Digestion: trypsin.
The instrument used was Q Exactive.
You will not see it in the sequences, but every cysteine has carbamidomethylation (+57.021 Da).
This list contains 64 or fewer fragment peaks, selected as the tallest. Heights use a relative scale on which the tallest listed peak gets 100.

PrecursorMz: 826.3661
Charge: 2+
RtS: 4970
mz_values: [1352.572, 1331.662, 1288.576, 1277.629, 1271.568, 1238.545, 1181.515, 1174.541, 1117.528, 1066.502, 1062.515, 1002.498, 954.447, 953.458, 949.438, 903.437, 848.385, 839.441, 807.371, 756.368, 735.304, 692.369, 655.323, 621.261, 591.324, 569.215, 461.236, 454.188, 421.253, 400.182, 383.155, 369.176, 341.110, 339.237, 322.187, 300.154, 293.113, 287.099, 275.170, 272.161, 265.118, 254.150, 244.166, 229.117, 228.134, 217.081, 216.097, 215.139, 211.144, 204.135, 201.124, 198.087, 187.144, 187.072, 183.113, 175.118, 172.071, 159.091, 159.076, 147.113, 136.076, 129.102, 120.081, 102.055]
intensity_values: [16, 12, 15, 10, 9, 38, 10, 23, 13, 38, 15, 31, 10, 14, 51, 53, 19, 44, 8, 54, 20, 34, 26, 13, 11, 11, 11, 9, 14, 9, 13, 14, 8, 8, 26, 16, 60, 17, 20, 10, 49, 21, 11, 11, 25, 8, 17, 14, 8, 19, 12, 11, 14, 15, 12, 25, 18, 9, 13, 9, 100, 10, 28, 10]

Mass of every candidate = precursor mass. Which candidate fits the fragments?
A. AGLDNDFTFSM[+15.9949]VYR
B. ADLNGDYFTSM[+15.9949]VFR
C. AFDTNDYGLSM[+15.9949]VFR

It is B, ADLNGDYFTSM[+15.9949]VFR. Number of matched b and y ions: 3 for A, 12 for B and 4 for C.

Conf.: 90%
Fragment ions: imm(Y) at 136.08, y6 at 756.37, y7 at 903.44, y7-CH4SO at 839.44, y8 at 1066.50, y10 at 1238.55, y6-CH4SO at 692.37, y8-CH4SO at 1002.50, imm(F) at 120.08, y2 at 322.19, y5 at 655.32, y1 at 175.12, y10-CH4SO at 1174.54, NGD internal at 287.10, y11 at 1352.57, b3 at 300.15, b2 at 187.07, y3 at 421.25, a2 at 159.08, y9-CH4SO at 1117.53, y5-CH4SO at 591.32, b6-NH3 at 569.22, a3 at 272.16, y9 at 1181.52, DLNG internal at 400.18, b5-NH3 at 454.19